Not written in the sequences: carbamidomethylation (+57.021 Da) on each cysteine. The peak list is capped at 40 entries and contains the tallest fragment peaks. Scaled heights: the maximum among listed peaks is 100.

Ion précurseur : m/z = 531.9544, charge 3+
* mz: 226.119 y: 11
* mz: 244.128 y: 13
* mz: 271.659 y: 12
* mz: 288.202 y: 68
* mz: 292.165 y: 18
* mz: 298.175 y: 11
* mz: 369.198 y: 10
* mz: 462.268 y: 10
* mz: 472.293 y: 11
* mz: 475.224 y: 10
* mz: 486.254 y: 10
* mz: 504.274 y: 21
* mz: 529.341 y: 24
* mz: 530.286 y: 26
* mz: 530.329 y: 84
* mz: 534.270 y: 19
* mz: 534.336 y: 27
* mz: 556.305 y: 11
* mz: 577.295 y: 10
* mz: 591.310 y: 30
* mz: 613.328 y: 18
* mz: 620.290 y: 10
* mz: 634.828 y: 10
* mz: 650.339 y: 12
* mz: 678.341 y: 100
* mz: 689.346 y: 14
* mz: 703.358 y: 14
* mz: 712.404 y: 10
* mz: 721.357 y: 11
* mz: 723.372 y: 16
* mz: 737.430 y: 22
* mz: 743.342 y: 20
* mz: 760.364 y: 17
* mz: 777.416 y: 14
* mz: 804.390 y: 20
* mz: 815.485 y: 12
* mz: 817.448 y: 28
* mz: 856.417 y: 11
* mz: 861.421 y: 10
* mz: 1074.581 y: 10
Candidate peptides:
* VEYKPSLVSSTDLR (strong, 90%)
Modified residues: none
Elemental formula: C70H116N18O24
Monoisotopic mass: 1592.8410 Da
Explained intensity: 36%
Measured neutral mass: 1592.841 Da
Order not shown by the fragments: V1-K4, P5-L7, T11-D12, L13-R14
Annotation: 288.202 y2, 504.274 y4, 591.310 y5, 678.341 y6, 777.416 y7, 1074.581 y10, 817.448 b7, 244.128 y4-NH3++, 298.175 int. PSL

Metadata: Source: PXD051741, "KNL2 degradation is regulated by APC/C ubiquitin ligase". The sample was sourced from Arabidopsis thaliana. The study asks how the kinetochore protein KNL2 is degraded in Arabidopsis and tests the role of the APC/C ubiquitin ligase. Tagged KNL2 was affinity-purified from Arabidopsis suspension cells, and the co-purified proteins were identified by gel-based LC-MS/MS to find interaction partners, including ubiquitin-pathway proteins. Sample conditions: extract: IgG bead affinity purification, in-gel tryptic digest. The enzyme used for digestion was trypsin. Acquired on maXis.